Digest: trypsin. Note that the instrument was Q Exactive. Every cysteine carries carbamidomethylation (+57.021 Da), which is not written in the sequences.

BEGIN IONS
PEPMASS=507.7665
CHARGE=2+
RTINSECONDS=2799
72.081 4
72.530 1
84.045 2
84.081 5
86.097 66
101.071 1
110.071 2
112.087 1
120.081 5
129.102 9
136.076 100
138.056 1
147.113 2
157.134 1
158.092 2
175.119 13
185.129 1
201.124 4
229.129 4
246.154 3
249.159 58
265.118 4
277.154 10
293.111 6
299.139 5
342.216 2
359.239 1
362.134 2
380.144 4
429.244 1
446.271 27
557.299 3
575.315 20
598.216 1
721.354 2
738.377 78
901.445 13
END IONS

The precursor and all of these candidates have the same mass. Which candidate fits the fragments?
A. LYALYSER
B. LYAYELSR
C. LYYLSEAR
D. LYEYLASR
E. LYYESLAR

Choose E, LYYESLAR. Tally of matched b and y ions: 4 for A, 4 for B, 6 for C, 5 for D and 8 for E.

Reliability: high
Ions assigned: {"84.045": "Imm-E-H2O", "86.097": "Imm-L/I", "112.087": "Imm-R-NH3", "136.076": "Imm-Y", "157.134": "int LA-CO", "158.092": "y1-NH3", "175.119": "y1", "185.129": "int LA", "201.124": "int SL", "229.129": "y2-NH3", "246.154": "y2", "249.159": "a2", "265.118": "int YE-CO", "277.154": "b2", "293.111": "int YE", "342.216": "y3-NH3", "359.239": "y3", "362.134": "int YES-H2O", "380.144": "int YES", "429.244": "y4-NH3", "446.271": "y4", "557.299": "y5-H2O", "575.315": "y5", "721.354": "y6-NH3", "738.377": "y6", "901.445": "y7"}